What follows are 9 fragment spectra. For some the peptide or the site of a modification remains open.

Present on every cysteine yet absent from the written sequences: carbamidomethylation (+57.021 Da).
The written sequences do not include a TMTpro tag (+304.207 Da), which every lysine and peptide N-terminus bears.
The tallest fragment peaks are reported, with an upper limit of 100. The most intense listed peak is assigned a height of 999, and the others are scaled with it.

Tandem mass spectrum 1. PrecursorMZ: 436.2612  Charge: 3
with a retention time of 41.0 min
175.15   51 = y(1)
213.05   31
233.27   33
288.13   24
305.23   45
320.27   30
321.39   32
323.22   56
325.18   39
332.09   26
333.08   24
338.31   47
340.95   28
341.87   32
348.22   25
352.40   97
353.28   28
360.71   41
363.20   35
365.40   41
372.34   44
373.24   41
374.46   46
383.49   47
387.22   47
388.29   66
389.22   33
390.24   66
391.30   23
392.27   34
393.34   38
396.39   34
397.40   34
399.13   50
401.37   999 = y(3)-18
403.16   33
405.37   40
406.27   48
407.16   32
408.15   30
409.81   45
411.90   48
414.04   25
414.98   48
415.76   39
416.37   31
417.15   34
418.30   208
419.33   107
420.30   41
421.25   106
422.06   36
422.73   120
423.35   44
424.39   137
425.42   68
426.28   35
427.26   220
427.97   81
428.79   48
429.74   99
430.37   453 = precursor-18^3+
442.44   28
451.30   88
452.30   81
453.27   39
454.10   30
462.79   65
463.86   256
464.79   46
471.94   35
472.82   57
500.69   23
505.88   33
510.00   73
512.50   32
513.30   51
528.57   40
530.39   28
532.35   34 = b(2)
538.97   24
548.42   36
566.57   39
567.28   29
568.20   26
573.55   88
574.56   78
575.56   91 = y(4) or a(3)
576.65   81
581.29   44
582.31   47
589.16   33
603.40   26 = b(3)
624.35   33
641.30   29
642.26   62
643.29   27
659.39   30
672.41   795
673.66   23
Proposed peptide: RAAERMLR (75%)

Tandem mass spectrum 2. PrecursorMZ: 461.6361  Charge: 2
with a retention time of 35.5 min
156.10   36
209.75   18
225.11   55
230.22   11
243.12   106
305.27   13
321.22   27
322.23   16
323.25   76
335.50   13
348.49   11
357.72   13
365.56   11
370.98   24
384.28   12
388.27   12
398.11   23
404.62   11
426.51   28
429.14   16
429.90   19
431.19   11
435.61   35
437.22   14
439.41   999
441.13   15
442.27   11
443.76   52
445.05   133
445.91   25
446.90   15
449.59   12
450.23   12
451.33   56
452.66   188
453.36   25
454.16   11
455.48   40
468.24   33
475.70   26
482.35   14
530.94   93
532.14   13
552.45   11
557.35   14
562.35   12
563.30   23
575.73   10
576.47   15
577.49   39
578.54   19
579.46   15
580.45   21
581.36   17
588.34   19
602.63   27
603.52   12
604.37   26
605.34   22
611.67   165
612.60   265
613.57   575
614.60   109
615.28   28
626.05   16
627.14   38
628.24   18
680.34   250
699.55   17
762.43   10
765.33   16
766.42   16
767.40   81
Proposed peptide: no peptide assigned

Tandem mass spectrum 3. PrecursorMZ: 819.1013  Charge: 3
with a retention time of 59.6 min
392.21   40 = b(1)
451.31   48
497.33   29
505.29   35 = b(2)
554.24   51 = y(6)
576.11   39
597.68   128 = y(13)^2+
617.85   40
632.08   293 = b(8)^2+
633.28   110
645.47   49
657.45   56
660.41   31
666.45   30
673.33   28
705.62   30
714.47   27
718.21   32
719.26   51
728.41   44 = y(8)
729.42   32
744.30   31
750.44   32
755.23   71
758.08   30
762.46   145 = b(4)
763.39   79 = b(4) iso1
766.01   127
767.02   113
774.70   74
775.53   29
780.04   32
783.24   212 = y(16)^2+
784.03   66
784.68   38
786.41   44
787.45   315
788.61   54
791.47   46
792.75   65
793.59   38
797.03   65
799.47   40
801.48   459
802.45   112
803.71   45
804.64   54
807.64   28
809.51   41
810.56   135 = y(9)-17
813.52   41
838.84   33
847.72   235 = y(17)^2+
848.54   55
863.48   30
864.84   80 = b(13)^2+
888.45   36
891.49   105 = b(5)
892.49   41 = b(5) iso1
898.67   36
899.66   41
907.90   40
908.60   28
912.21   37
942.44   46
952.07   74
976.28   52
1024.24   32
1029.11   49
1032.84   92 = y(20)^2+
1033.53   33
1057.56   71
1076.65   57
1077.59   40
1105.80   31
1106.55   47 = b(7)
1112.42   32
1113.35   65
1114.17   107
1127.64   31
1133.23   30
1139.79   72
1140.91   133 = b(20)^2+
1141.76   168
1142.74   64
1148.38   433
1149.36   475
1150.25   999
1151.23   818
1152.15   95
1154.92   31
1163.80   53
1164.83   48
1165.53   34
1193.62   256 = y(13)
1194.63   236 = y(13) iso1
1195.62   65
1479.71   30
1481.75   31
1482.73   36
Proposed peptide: SLQEEQSRPPTAVSSPGGPAR (95%)

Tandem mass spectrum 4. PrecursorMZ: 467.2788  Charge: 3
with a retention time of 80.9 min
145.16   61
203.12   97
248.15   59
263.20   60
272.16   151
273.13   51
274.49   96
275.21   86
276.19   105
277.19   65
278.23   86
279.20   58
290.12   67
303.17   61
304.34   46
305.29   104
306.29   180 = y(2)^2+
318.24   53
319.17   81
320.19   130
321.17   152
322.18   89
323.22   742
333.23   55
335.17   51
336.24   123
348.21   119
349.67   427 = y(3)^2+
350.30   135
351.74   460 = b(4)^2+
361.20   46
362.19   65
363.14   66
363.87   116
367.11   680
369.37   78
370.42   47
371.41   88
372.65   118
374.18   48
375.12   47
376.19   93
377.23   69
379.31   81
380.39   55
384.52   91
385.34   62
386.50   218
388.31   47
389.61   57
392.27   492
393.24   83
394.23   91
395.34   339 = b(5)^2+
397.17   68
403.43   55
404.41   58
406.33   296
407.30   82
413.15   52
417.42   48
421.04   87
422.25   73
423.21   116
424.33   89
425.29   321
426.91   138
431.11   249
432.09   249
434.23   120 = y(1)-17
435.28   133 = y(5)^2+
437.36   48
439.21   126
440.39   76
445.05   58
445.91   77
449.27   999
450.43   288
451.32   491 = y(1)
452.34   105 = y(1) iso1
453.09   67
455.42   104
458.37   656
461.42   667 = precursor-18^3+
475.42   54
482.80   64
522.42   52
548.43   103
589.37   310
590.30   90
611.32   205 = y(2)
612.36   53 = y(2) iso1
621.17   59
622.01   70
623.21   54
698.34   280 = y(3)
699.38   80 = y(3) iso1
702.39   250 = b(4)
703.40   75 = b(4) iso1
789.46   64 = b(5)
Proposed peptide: LLGNSCK (70%)

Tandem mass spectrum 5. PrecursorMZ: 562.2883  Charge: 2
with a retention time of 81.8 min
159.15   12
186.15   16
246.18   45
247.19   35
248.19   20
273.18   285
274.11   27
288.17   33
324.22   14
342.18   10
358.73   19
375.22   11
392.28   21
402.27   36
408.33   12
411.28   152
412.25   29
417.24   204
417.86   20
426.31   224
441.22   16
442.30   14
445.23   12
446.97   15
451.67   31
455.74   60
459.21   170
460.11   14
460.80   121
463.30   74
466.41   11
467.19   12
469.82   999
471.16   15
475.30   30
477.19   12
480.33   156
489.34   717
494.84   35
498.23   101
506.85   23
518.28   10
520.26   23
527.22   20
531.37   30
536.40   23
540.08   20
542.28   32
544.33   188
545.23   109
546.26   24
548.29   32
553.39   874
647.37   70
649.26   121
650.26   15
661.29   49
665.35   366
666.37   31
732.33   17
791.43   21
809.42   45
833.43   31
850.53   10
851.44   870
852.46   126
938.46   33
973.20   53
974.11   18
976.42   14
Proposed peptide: unassigned

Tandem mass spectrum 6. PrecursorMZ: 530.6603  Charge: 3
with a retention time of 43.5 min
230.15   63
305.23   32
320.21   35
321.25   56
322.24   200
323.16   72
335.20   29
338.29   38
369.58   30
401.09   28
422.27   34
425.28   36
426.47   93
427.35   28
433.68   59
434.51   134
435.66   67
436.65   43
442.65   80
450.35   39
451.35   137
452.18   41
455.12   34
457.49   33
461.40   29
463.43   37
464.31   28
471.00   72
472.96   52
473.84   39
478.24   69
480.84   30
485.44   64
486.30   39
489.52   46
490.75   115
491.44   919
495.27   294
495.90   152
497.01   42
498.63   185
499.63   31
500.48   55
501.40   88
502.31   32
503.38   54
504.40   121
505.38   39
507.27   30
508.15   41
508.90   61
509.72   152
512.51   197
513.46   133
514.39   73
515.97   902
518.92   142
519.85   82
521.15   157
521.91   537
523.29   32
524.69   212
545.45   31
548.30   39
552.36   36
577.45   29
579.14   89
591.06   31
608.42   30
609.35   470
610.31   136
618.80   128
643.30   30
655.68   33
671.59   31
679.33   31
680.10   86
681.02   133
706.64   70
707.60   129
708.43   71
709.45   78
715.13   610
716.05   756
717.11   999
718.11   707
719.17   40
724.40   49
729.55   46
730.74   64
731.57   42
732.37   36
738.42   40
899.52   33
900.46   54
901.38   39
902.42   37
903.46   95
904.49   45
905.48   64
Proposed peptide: no peptide assigned

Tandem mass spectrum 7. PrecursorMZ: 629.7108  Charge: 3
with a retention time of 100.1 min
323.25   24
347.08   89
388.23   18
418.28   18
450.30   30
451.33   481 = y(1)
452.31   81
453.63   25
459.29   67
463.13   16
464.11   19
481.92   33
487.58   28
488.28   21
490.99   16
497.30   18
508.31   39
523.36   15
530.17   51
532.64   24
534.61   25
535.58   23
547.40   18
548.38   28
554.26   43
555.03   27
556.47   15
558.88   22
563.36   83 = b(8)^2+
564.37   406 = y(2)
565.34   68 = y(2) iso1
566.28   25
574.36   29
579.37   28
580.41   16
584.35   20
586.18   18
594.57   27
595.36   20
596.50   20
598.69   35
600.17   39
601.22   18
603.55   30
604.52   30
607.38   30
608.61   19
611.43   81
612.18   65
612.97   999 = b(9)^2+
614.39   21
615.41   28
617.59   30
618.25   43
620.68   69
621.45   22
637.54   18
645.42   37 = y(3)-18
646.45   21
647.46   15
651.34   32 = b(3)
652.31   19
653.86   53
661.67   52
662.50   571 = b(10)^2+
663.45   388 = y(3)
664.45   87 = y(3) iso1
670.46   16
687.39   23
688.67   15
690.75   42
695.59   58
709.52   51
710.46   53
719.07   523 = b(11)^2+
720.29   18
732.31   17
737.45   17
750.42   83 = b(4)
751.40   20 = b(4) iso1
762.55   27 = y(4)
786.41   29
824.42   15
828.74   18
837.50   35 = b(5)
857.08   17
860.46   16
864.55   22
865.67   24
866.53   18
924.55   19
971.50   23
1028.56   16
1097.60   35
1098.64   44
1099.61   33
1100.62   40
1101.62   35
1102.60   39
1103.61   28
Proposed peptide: FAQVSSSNVVLK (99%)

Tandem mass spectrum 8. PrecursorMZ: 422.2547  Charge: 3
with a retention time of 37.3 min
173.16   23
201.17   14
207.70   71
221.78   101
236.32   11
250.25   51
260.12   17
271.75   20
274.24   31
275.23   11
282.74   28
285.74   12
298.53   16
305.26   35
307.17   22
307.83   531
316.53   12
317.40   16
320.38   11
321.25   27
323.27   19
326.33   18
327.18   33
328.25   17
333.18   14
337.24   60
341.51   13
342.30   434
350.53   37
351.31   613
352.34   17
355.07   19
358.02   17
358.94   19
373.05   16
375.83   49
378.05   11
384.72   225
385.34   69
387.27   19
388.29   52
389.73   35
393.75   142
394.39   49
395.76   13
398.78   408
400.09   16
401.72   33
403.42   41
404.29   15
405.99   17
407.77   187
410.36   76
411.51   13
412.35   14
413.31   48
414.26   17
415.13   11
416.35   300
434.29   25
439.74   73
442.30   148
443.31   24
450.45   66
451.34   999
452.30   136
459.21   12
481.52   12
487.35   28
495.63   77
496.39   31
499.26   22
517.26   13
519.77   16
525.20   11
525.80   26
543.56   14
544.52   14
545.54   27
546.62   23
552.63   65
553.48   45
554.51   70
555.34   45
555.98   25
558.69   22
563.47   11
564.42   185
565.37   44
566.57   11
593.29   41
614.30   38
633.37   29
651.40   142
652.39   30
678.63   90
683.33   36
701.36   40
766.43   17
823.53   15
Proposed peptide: not identified

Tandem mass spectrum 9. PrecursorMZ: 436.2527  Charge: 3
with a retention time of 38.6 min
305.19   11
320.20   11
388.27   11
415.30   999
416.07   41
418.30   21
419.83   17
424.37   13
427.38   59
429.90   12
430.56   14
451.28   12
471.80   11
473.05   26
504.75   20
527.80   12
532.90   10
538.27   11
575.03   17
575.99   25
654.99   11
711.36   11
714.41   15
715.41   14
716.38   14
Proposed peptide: not identified

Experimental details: Origin (species): Homo sapiens. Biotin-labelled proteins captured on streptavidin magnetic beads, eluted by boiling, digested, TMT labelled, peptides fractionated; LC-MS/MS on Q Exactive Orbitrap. Recorded for this sample: strain: HEK293; material: streptavidin pulldown of cell lysate; extract: biotinylated proteins (BASU proximity labelling, streptavidin enrichment); mixed conditions: ZIKV sfRNA-BoxB or control RNA motif, Zika virus or mock infection. Digestion protease: trypsin. Recorded with CID fragmentation (instrument: Q Exactive HF). Fragment tolerance: 0.5 m/z.